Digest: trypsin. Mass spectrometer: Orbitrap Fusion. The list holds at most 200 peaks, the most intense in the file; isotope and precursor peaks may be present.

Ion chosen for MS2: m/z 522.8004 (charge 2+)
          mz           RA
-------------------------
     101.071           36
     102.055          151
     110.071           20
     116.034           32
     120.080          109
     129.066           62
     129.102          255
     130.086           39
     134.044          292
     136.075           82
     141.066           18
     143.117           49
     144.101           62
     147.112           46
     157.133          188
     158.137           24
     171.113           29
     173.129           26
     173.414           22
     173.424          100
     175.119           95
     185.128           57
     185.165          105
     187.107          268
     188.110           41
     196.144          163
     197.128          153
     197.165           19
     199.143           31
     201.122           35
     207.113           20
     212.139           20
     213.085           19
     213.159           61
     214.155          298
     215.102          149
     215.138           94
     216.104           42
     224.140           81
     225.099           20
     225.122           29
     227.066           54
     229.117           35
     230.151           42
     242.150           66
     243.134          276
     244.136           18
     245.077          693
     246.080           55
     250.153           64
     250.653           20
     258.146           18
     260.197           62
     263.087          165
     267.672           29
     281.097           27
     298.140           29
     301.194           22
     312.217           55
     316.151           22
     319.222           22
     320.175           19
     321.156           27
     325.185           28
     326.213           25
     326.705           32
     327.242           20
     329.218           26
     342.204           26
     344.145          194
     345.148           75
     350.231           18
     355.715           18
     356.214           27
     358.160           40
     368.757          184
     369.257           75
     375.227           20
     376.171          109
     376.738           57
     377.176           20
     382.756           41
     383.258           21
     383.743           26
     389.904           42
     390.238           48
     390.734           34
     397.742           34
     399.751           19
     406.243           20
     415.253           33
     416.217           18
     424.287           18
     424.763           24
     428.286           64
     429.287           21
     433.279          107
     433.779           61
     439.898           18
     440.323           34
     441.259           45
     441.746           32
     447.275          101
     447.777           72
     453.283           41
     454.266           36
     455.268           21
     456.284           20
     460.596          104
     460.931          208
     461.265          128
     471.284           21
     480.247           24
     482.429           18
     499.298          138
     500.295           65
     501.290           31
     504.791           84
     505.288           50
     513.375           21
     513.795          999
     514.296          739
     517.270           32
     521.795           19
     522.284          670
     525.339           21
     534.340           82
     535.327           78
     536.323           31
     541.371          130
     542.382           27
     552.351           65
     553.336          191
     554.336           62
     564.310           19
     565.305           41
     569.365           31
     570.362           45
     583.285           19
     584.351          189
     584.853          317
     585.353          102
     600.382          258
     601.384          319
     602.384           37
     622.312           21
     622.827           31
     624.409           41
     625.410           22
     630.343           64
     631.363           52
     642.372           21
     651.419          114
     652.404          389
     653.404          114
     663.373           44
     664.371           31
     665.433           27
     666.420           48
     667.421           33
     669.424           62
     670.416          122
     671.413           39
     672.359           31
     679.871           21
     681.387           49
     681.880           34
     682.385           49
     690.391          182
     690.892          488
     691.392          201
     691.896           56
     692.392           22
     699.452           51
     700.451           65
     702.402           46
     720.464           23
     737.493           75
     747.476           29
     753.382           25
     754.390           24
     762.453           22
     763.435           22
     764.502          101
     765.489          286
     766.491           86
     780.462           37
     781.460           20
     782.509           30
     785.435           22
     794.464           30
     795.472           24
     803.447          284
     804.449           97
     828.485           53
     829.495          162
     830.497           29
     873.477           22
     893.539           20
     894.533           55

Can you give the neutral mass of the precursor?
First m/z − 1.00728, then × 2: 1043.586 Da.

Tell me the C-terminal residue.
D (aspartate).

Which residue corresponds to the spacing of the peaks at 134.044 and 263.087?
The two peaks differ by 129.043; this matches glutamate (E), residue mass 129.043.

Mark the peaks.
y1 (134.04) | y2 (263.09) | y3 (376.17) | y6 (702.40) | y7 (803.45) | b2 (242.15) | b5 (570.36) | b6 (669.42) | b7 (782.51) | b8^2 (456.28) | y1-18 (116.03) | y2-18 (245.08) | y3-18 (358.16) | y7-18 (785.44) | b2-18 (224.14) | b2-17 (225.12) | b3-18 (325.19) | b4-18 (453.28) | b4-17 (454.27) | b5-18 (552.35) | b5-17 (553.34) | b6-18 (651.42) | b6-17 (652.40) | b6-18^2 (326.21) | b6-17^2 (326.71) | b7-18 (764.50) | b7-17 (765.49) | b7-18^2 (382.76) | b8-18 (893.54) | b8-17 (894.53) | b8-18^2 (447.28) | a1 (101.07) | a2 (214.16) | prec-18^2 (513.80) | int(TKV) (329.22) | int(VLE) (342.20) | int(TKVV) (428.29) | int(KVVL) (440.32) | imm. E (102.06) | y2-18 isotope (246.08) | y3 isotope (377.18) | b7-18^2 isotope (383.26) | int(TKVV) isotope (429.29) | b8-18^2 isotope (447.78) | b4-17 isotope (455.27) | prec-18^2 isotope (514.30) | b5-17 isotope (554.34) | b6-17 isotope (653.40) | b7-17 isotope (766.49) | y7 isotope (804.45)

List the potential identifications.
  QITKVVLED, 99%

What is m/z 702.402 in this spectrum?
m/z 702.402 corresponds to y6, i.e. the last 6 residues (KVVLED), charge 1+.

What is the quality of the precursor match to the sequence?
The m/z calculates to 522.8004, so the error is 0.0 ppm.